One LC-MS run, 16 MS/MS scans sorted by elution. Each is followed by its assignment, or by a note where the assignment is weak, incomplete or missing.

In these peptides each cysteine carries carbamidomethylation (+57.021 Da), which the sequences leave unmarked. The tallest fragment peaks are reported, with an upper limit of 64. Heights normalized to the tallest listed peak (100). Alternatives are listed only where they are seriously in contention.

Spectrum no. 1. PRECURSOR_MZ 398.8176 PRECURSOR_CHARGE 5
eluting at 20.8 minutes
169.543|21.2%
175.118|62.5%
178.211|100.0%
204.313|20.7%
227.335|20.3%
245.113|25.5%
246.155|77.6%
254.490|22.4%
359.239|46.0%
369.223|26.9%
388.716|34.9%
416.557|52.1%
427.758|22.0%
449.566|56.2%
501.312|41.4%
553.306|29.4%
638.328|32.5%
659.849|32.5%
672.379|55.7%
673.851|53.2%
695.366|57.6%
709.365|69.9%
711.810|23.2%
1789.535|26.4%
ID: DGGVLRRPGHTEAAVDLAR 90%
Monoisotopic mass: 1989.0504 Da | Protein's organism: Mycolicibacterium smegmatis | Observed mass: 1989.052 Da | Residues the ladder does not order: D1-E12, V15-D16
Explained peaks: 175.12 -> y1 +R, 246.16 -> y2 +A, 359.24 -> y3 +L, 638.33 -> b12²⁺, 673.85 -> b13²⁺ +A, 449.57 -> b13³⁺, 709.37 -> b14²⁺ +A

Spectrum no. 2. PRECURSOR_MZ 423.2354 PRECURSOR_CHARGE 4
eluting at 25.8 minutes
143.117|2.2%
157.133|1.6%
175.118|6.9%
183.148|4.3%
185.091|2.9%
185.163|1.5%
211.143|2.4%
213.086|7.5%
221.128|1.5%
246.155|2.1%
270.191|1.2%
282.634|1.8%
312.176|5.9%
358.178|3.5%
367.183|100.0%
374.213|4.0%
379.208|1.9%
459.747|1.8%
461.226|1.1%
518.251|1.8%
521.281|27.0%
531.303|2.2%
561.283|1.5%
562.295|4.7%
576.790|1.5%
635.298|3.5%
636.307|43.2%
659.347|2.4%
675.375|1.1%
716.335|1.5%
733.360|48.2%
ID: LRYEPIALVAHDHR 90%
Monoisotopic mass: 1688.9111 Da | Protein's organism: Mycolicibacterium smegmatis | Observed mass: 1688.912 Da | Residues the ladder does not order: L1-R2, Y3-E4, A7-V9, H11-D12
Explained peaks: 175.12 -> y1 +R, 312.18 -> y2 +H, 282.63 -> y4²⁺ +HD, 635.30 -> y5 +A, 459.75 -> y8²⁺ +ALV, 270.19 -> b2 +LR, 562.30 -> b4 +YE, 659.35 -> b5 +P

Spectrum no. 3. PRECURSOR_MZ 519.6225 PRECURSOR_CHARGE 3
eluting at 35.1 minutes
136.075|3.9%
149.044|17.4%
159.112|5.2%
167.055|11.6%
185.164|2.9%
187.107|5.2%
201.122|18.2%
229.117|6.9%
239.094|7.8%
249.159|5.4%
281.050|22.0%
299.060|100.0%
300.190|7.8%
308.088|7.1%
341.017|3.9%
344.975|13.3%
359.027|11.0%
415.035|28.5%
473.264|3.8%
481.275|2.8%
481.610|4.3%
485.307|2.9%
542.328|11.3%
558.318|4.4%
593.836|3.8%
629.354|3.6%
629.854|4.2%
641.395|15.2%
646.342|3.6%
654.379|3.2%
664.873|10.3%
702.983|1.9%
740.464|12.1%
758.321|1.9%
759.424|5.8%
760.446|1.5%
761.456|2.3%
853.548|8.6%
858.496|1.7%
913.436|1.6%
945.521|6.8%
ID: DLAAAGISVLHAHGPK 99%
Monoisotopic mass: 1555.8471 Da | Protein's organism: Mycolicibacterium smegmatis | Observed mass: 1555.846 Da | Residues the ladder does not order: G6-I7, H11-K16
Explained peaks: 646.34 -> y6, 759.42 -> y7 +L, 858.50 -> y8 +V, 945.52 -> y9 +S, 473.26 -> y9²⁺, 558.32 -> y11²⁺ +GI, 593.84 -> y12²⁺ +A, 629.35 -> y13²⁺ +A, 664.87 -> y14²⁺ +A, 481.28 -> y15³⁺ +L, 229.12 -> b2 +DL, 201.12 -> a2, 481.61 -> y15³⁺+i, 629.85 -> y13²⁺+i
Likely also present: SVIVVGPQLK, 2+, precursor 520.33. Ions: 187.11 -> b2, 300.19 -> b3, 485.31 -> y4, 542.33 -> y5, 641.40 -> y6, 740.46 -> y7, 853.55 -> y8

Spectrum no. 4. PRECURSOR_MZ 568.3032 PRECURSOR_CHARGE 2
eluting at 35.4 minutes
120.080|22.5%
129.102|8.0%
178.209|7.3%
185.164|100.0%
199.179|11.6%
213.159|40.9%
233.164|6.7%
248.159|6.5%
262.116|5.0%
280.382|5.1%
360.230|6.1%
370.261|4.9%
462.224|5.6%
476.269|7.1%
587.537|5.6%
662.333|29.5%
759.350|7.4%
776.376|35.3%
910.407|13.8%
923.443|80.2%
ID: VLFNGEDITK 99%
Monoisotopic mass: 1134.5921 Da | Protein's organism: Mycolicibacterium smegmatis | Observed mass: 1134.592 Da | Residues the ladder does not order: V1-L2, G5-E6, D7-I8, T9-K10
Explained peaks: 248.16 -> y2 +TK, 476.27 -> y4 +DI, 662.33 -> y6 +GE, 776.38 -> y7 +N, 923.44 -> y8 +F, 462.22 -> y8²⁺, 213.16 -> b2 +VL, 360.23 -> b3 +F, 129.10 -> y1-H2O, 759.35 -> y7-NH3, 185.16 -> a2, 262.12 -> internal FN, 120.08 -> Imm-F

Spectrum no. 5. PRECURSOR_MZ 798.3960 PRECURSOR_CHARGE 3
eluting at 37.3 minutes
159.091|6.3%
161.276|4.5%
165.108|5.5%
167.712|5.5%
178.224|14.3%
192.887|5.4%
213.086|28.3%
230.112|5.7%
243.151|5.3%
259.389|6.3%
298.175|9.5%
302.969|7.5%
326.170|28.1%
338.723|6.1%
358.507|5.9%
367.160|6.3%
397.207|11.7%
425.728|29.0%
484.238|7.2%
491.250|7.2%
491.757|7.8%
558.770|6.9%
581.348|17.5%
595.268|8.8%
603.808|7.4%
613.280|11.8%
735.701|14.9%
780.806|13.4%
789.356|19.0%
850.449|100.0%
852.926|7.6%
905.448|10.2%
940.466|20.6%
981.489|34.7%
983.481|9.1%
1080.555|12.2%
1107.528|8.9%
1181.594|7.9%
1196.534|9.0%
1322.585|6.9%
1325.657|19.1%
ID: STPDIASEPAVGSTVMPGDHVAVR 90%
Monoisotopic mass: 2392.1693 Da | Protein's organism: Mycolicibacterium smegmatis | Observed mass: 2392.166 Da | Residues the ladder does not order: S1-T2, P3-I5, A6-V11, G12-S13, P17-D19, H20-R24
Explained peaks: 581.35 -> y5, 850.45 -> y8 +PGD, 425.73 -> y8²⁺, 981.49 -> y9 +M, 491.25 -> y9²⁺, 1080.56 -> y10 +V, 1181.59 -> y11 +T, 1325.66 -> y13 +GS, 940.47 -> y19²⁺, 735.70 -> y22³⁺ +PDI, 852.93 -> y17-NH3²⁺, 1107.53 -> b12-H2O, 213.09 -> internal PD, 326.17 -> internal PDI, 397.21 -> internal PDIA, 484.24 -> internal PDIAS, 613.28 -> internal PDIASE, 491.76 -> y9²⁺+i

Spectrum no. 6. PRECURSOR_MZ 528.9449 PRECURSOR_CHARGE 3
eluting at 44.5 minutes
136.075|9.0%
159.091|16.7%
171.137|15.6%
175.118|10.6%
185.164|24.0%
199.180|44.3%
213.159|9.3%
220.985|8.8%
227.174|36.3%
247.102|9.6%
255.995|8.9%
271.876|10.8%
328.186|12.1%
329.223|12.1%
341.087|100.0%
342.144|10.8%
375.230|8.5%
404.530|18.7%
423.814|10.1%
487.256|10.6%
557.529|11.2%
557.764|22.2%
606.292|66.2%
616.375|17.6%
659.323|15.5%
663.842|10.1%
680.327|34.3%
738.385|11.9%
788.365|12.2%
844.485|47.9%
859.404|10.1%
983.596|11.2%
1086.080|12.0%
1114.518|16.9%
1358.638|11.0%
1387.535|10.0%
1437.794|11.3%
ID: LLFPGPTAEFEAHR 99%
Monoisotopic mass: 1583.8096 Da | Protein's organism: Mycolicibacterium smegmatis | Observed mass: 1583.813 Da | Residues the ladder does not order: G5-T7, F10-H13
Explained peaks: 175.12 -> y1 +R, 659.32 -> y5, 788.37 -> y6 +E, 859.40 -> y7 +A, 1114.52 -> y10 +GPT, 557.76 -> y10²⁺, 606.29 -> y11²⁺ +P, 404.53 -> y11³⁺, 1358.64 -> y12 +F, 227.17 -> b2 +LL, 199.18 -> a2

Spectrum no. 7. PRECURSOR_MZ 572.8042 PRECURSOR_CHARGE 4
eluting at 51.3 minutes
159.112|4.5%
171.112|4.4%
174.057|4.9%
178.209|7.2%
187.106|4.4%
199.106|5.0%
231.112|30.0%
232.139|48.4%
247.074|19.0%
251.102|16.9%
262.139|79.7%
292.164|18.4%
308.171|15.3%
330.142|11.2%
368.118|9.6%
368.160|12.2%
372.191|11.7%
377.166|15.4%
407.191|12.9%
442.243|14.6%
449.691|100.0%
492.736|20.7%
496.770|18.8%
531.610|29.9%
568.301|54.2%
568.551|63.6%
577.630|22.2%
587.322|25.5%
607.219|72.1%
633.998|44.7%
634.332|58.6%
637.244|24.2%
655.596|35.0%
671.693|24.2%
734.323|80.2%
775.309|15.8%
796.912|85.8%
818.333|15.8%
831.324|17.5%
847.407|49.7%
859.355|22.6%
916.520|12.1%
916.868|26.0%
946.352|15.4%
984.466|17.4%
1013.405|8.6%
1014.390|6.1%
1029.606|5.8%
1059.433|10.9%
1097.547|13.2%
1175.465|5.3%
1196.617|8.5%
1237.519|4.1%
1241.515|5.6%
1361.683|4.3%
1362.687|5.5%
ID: QFLAVHPEAVVLHLGCGLDGR 90%
Monoisotopic mass: 2287.1896 Da | Protein's organism: Mycolicibacterium smegmatis | Observed mass: 2287.188 Da | Residues the ladder does not order: Q1-F2, A4-H6, P7-V10, G15-D19, G20-R21
Explained peaks: 232.14 -> y2 +GR, 734.32 -> y7, 847.41 -> y8 +L, 984.47 -> y9 +H, 492.74 -> y9²⁺, 1097.55 -> y10 +L, 1196.62 -> y11 +V, 796.91 -> y15²⁺, 531.61 -> y15³⁺, 634.00 -> y18³⁺ +AVH, 671.69 -> y19³⁺ +L, 330.14 -> y3-NH3, 372.19 -> b3-NH3, 442.24 -> b4-H2O, 587.32 -> b11-H2O²⁺, 568.30 -> p-H2O⁴⁺, 568.55 -> p-NH3⁴⁺, 171.11 -> internal AV, 308.17 -> internal AVH, 634.33 -> y18³⁺+i

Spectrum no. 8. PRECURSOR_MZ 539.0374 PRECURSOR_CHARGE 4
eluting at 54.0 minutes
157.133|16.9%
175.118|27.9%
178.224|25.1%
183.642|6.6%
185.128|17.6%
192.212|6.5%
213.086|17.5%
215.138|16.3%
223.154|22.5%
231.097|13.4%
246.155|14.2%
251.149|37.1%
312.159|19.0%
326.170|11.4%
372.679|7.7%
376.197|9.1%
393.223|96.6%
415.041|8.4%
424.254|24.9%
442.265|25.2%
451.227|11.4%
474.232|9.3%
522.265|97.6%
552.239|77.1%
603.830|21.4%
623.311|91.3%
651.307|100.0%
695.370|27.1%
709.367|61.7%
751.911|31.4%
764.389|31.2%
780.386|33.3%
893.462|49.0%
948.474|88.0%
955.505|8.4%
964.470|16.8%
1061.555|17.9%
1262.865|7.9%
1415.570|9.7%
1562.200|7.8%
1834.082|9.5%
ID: HLGEDVLEAKLPDITEFAR 99%
Monoisotopic mass: 2152.1164 Da | Protein's organism: Mycolicibacterium smegmatis | Observed mass: 2152.120 Da | Residues the ladder does not order: H1-L2, G3-D5, E8-A9, P12-D13
Explained peaks: 175.12 -> y1 +R, 246.16 -> y2 +A, 393.22 -> y3 +F, 522.27 -> y4 +E, 623.31 -> y5 +T, 312.16 -> y5²⁺, 948.47 -> y8 +PDI, 1061.56 -> y9 +L, 695.37 -> y12²⁺ +EAK, 751.91 -> y13²⁺ +L, 251.15 -> b2 +HL, 552.24 -> b5 +GED, 651.31 -> b6 +V, 764.39 -> b7 +L, 964.47 -> b9 +EA, 709.37 -> b13²⁺, 376.20 -> y3-NH3, 223.15 -> a2, 213.09 -> internal PD, 215.14 -> internal IT, 231.10 -> internal TE, 326.17 -> internal LPD, 442.27 -> internal LEAK

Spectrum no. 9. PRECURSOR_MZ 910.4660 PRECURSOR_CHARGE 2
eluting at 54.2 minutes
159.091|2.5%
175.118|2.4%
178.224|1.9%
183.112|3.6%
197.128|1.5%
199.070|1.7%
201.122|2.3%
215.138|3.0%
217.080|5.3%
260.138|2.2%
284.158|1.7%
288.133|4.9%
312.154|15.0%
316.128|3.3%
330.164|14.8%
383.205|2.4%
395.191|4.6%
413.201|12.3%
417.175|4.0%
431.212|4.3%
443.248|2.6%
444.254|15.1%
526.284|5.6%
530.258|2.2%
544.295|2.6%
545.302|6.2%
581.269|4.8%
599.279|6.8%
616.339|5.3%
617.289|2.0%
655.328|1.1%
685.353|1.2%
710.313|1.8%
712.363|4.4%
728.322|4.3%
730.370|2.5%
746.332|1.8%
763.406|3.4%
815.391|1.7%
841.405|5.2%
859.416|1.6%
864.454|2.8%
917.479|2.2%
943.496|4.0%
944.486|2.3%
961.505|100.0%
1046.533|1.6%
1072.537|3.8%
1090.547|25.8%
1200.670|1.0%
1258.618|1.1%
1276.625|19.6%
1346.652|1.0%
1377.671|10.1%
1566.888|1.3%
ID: ISELTWEPTFATPATR 99%
Monoisotopic mass: 1818.9152 Da | Protein's organism: Mycolicibacterium smegmatis | Observed mass: 1818.917 Da | Residues the ladder does not order: I1-S2, P13-T15
Explained peaks: 175.12 -> y1 +R, 444.25 -> y4 +PAT, 545.30 -> y5 +T, 616.34 -> y6 +A, 763.41 -> y7 +F, 864.45 -> y8 +T, 961.51 -> y9 +P, 1090.55 -> y10 +E, 1276.63 -> y11 +W, 1377.67 -> y12 +T, 201.12 -> b2 +IS, 330.16 -> b3 +E, 443.25 -> b4 +L, 544.30 -> b5 +T, 730.37 -> b6 +W, 859.42 -> b7 +E, 943.50 -> y9-H2O, 944.49 -> y9-NH3, 1072.54 -> y10-H2O, 1258.62 -> y11-H2O, 183.11 -> b2-H2O, 312.15 -> b3-H2O, 526.28 -> b5-H2O, 712.36 -> b6-H2O, 841.41 -> b7-H2O, 197.13 -> internal LT-H2O, 199.07 -> internal SE-H2O, 215.14 -> internal LT, 217.08 -> internal SE, 260.14 -> internal TW-CO, 288.13 -> internal TW, 316.13 -> internal WE, 417.18 -> internal TWE, 431.21 -> internal SELT, 530.26 -> internal ELTW, 159.09 -> Imm-W

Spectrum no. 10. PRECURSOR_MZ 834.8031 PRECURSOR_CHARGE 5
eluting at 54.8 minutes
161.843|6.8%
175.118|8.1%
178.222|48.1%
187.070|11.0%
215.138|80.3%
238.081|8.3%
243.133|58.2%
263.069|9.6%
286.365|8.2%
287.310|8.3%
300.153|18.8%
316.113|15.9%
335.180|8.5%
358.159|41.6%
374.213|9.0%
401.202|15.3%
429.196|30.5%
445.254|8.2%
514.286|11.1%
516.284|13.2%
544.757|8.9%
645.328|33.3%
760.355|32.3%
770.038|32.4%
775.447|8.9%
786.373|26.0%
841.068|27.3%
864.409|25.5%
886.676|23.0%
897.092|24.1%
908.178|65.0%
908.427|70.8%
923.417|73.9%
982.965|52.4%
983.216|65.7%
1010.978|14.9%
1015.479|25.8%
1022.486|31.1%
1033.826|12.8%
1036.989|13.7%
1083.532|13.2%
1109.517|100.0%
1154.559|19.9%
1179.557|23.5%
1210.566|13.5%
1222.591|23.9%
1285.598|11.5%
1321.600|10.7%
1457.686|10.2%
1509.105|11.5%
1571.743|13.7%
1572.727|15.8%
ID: LEDALSGASVEHTIEFYPAGHGFAVPDHLSVYDEAAAQR 90%
Monoisotopic mass: 4168.9767 Da | Protein's organism: Mycolicibacterium smegmatis | Observed mass: 4168.979 Da | Residues the ladder does not order: L1-E2, L5-Y17, P18-V25, P26-H28, A37-Q38
Explained peaks: 175.12 -> y1 +R, 374.21 -> y3 +AQ, 445.25 -> y4 +A, 516.28 -> y5 +A, 645.33 -> y6 +E, 760.36 -> y7 +D, 923.42 -> y8 +Y, 1022.49 -> y9 +V, 1109.52 -> y10 +S, 1222.59 -> y11 +L, 1571.74 -> y14 +PDH, 786.37 -> y14²⁺, 1154.56 -> y22²⁺, 770.04 -> y22³⁺, 243.13 -> b2 +LE, 358.16 -> b3 +D, 429.20 -> b4 +A, 215.14 -> a2, 401.20 -> a4, 187.07 -> internal DA, 300.15 -> internal DAL, 316.11 -> internal EDA

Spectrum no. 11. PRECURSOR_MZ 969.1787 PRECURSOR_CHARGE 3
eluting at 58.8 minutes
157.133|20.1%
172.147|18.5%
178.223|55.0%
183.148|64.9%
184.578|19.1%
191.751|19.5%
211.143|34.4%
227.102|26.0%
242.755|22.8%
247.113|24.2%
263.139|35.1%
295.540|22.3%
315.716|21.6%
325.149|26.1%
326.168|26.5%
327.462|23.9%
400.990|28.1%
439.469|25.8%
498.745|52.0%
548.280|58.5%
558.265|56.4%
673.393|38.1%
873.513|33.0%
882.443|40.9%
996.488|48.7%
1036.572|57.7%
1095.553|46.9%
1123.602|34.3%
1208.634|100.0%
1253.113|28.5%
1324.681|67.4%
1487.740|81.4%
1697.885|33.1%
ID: YGSHLPQVNVLPIYGGSSYTVQLSGLR 90%
Monoisotopic mass: 2904.5134 Da | Protein's organism: Mycolicibacterium smegmatis | Observed mass: 2904.514 Da | Residues the ladder does not order: Y1-L5, P6-V8, P12-I13, G15-S17, T20-V21, Q22-R27
Explained peaks: 673.39 -> y6, 873.51 -> y8 +TV, 1036.57 -> y9 +Y, 1123.60 -> y10 +S, 1324.68 -> y13 +GGS, 1487.74 -> y14 +Y, 1697.89 -> y16 +PI, 558.27 -> b5, 882.44 -> b8 +PQV, 996.49 -> b9 +N, 498.75 -> b9²⁺, 1095.55 -> b10 +V, 548.28 -> b10²⁺, 1208.63 -> b11 +L, 183.15 -> internal LP-CO, 211.14 -> internal LP

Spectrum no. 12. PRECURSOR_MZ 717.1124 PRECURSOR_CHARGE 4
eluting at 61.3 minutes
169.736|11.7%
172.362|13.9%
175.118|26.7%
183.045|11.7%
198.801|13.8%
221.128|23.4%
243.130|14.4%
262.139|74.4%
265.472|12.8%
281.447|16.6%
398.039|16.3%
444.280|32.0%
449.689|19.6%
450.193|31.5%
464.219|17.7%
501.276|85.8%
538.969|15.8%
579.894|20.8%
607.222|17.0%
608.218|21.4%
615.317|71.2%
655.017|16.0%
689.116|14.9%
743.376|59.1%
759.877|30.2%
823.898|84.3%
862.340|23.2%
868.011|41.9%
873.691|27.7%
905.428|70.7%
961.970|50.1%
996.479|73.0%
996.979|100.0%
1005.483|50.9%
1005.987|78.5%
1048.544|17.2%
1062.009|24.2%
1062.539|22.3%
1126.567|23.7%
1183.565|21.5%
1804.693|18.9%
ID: AQAYRELDRWLDEYLSLQNPTQR 90%
Monoisotopic mass: 2864.4206 Da | Observed mass: 2864.420 Da | Residues the ladder does not order: A1-E13, P20-Q22
Explained peaks: 175.12 -> y1 +R, 501.28 -> y4 +PTQ, 615.32 -> y5 +N, 743.38 -> y6 +Q, 823.90 -> b13²⁺, 905.43 -> b14²⁺ +Y, 961.97 -> b15²⁺ +L, 1005.48 -> b16²⁺ +S, 996.48 -> b16-H2O²⁺, 996.98 -> b16-NH3²⁺, 1005.99 -> b16²⁺+i

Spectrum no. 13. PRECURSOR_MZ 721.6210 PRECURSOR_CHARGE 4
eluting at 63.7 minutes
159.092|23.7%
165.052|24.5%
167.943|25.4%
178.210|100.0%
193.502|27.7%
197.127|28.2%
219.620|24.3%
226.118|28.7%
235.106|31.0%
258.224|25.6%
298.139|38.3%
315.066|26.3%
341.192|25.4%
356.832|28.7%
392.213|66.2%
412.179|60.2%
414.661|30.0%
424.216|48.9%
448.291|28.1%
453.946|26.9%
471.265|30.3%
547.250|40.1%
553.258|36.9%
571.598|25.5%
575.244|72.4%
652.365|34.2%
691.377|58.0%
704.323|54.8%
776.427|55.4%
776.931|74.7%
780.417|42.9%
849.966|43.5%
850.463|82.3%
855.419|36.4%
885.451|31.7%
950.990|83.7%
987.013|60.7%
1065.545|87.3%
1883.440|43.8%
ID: ATAYAYLSAASDFAVSQVVDRTVGVHGK 60%; or none of these 40%
Observed mass: 2882.455 Da
Explained peaks: 341.19 -> y3 +HGK, 691.38 -> y13²⁺, 776.43 -> y15²⁺ +AV, 849.97 -> y16²⁺ +F, 950.99 -> y18²⁺ +SD, 1065.55 -> y21²⁺ +SAA, 226.12 -> b3-H2O, 776.93 -> y15²⁺+i, 850.46 -> y16²⁺+i

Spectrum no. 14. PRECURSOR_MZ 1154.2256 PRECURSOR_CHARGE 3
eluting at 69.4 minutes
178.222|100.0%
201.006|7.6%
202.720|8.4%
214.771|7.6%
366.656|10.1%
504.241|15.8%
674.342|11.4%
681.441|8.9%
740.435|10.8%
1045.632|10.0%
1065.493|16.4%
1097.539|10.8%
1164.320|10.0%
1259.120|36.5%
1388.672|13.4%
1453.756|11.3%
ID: YTSGYLCVPLDGEICDRLGLLPMYAVNQDK 60%; or none of these 40%
Observed mass: 3459.655 Da
Explained peaks: 504.24 -> y4, 674.34 -> y6 +AV, 1065.49 -> y9 +PMY, 1259.12 -> y22²⁺, 1388.67 -> y24²⁺ +CV

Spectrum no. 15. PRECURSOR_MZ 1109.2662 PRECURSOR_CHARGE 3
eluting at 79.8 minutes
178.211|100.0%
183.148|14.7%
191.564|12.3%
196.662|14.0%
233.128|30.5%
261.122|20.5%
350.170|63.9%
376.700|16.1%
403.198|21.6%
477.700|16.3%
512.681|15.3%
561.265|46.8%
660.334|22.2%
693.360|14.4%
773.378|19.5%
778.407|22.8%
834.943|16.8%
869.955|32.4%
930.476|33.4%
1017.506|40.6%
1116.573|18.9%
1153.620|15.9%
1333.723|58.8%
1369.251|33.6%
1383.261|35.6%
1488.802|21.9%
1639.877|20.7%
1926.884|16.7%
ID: TTGEDLRLPAVTFATLPLLAEVSGGRVPNPYA 90%
Monoisotopic mass: 3324.7718 Da | Observed mass: 3324.777 Da | Residues the ladder does not order: T1-R7, L8-V11, T12-L16, P17-E21, G24-R26, P28-N29, P30-A32
Explained peaks: 350.17 -> y3 +PYA, 561.27 -> y5 +PN, 660.33 -> y6 +V, 930.48 -> y9 +GGR, 1017.51 -> y10 +S, 1116.57 -> y11 +V, 1639.88 -> y16, 773.38 -> b7, 1153.62 -> b11, 1333.72 -> b26²⁺, 1383.26 -> b27²⁺ +V, 1488.80 -> b29²⁺ +PN, 778.41 -> b15-H2O²⁺, 834.94 -> b16-H2O²⁺, 233.13 -> internal PY-CO, 261.12 -> internal PY

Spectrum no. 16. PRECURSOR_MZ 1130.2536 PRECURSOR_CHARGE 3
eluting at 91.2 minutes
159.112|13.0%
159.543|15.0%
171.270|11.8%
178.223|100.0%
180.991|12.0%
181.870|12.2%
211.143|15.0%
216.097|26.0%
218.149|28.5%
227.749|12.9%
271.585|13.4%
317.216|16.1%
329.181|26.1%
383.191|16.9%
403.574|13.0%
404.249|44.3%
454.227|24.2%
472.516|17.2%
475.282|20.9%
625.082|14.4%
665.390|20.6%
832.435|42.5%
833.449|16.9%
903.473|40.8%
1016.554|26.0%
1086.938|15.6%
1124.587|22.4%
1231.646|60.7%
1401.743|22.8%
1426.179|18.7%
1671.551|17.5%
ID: QSLAALVEKFDSVAGGLDADGLTNLADELASVAK 90%
Monoisotopic mass: 3387.7409 Da | Protein's organism: Mycolicibacterium smegmatis | Observed mass: 3387.739 Da | Residues the ladder does not order: Q1-S2, A4-D20, G21-L22, T23-N24, D27-L29, A33-K34
Explained peaks: 218.15 -> y2 +AK, 317.22 -> y3 +V, 159.11 -> y3²⁺, 404.25 -> y4 +S, 475.28 -> y5 +A, 832.44 -> y8 +DEL, 903.47 -> y9 +A, 1016.55 -> y10 +L, 1231.65 -> y12 +TN, 1401.74 -> y14 +GL, 216.10 -> b2 +QS, 329.18 -> b3 +L, 383.19 -> b4-NH3, 454.23 -> b5-NH3, 665.39 -> b7-H2O, 1124.59 -> p-NH3³⁺

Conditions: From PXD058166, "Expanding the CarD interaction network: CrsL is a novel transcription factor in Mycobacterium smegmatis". The biological material was derived from Mycolicibacterium smegmatis. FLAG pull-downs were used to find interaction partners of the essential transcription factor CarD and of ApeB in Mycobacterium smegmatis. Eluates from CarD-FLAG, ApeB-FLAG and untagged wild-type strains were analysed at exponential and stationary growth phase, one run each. Anti-FLAG M2 resin immunoprecipitation from lysates, elution with 3x FLAG peptide, tryptic digestion; nanoLC on Acclaim PepMap100 50 cm column coupled to Orbitrap Fusion Lumos, label-free. The sample: material: cells; genotype: ApeB-FLAG; treatment: anhydrotetracycline induction; dose: 10 ng/mL anhydrotetracycline; time: stationary phase (24 h); medium: Middlebrook 7H9 with 0.2% glycerol and 0.05% Tween 80; extract: anti-FLAG immunoprecipitation eluate. The proteins had been digested by trypsin. MS instrument: Orbitrap Fusion Lumos | fragmentation: HCD.